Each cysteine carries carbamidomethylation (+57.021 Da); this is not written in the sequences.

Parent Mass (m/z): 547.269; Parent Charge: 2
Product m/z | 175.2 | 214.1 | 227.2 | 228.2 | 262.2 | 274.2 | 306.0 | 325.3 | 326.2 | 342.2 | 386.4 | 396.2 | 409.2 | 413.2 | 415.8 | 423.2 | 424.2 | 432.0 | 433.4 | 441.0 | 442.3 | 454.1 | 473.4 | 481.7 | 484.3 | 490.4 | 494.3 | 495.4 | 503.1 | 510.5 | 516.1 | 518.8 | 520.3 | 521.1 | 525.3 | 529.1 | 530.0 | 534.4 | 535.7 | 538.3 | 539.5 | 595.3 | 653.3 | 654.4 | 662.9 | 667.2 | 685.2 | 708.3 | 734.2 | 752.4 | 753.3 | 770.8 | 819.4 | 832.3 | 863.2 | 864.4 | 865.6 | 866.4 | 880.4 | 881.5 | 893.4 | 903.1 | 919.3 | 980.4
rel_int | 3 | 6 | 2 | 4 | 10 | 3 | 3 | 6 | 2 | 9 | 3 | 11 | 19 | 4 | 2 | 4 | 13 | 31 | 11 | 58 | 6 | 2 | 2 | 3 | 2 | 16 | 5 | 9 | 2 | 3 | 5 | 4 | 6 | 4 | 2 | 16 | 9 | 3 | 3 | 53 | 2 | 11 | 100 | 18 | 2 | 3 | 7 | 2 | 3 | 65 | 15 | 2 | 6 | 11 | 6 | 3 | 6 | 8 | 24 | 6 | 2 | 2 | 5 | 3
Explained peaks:
ion	m/z
y5	653.3
y6	752.4
y7++	441.0
y7-H2O++	432.0
y7	880.4
y3	409.2
y5 isotope	654.4
y8++	490.4
y6 isotope	753.3
b5-NH3	424.2
b8	832.3
y2	262.2
b4	342.2
b3	214.1
b4-NH3	325.3
y4-H2O	520.3
y7 isotope	881.5
b5-H2O	423.2
a5	413.2
y9++	518.8
y1	175.2
b7-H2O	667.2
Peptide: GGVQVDEFSR
Confidence: 99%
PTMs: none; Chemical formula: C46H72N14O17; Calculated monoisotopic mass: 1092.5200 Da; Bonds covered: 8 of 9; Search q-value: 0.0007; Taxon: Trypanosoma brucei; Neutral mass: 1092.523 Da

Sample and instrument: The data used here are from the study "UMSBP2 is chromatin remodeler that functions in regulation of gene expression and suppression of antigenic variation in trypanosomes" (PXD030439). Organism(s): Trypanosoma brucei. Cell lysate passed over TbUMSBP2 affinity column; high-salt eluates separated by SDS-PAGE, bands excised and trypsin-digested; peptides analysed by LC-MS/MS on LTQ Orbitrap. The proteins were cleaved with trypsin. Mass spectrometer: LTQ Orbitrap. Fragmentation method: CID. Fragment tolerance: 0.5 m/z.